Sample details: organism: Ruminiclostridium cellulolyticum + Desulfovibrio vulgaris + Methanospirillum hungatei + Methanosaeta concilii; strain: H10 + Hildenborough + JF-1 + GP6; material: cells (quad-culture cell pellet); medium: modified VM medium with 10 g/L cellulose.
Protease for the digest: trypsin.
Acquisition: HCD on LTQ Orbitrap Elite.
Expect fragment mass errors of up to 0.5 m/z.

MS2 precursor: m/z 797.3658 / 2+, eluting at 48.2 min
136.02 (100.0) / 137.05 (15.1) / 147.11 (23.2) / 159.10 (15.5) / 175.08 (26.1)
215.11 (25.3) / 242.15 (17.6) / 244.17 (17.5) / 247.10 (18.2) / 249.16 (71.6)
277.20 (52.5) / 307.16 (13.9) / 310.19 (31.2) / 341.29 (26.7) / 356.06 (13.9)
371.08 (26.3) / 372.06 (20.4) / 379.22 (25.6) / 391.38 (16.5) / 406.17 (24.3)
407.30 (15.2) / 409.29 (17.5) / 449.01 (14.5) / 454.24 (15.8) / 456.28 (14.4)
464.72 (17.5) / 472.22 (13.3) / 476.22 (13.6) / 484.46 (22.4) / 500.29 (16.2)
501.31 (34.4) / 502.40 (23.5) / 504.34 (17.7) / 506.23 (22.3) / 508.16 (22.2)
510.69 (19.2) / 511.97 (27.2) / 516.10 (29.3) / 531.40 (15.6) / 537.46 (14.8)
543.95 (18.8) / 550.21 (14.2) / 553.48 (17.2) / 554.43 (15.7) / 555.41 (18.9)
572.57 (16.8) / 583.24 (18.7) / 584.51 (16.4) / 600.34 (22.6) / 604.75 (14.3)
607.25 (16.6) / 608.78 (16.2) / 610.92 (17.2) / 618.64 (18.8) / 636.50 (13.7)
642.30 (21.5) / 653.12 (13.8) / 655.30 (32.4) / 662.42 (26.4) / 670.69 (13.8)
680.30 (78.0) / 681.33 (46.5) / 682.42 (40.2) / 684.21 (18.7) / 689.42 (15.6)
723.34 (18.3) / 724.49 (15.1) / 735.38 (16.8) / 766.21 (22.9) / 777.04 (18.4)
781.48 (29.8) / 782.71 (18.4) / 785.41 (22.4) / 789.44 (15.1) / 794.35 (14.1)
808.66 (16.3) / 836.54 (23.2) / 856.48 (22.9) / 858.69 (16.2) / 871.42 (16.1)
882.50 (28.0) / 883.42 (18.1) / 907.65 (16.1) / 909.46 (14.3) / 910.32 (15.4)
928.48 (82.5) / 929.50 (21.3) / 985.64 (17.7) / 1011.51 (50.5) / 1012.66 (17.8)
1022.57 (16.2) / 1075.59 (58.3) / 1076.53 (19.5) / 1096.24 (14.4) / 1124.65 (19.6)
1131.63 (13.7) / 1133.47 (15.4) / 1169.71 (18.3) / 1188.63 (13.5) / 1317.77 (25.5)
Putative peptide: YLEIM(ox)GTDFEGFR
ID confidence: 0.99
Formula: C72H104N16O23S
Mass error: -0.7 ppm
Matched intensity: 23%
Backbone bonds with an ion: 9 of 12
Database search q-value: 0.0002
From protein: Trigger factor (tig, B8I8F4)
Residues: 333-345
Species: Ruminiclostridium cellulolyticum
Measured neutral mass: 1592.717 Da
Peak labels: 175.08 y1; 249.16 a2; 277.20 b2; 379.22 y3; 406.17 b3; 464.72 y8^2+; 501.31 b4-18; 508.16 y4; 655.30 y5; 723.34 b6; 871.42 y7; 928.48 y8; 929.50 y8 13C; 1075.59 y9; 1076.53 y9 13C; 1188.63 y10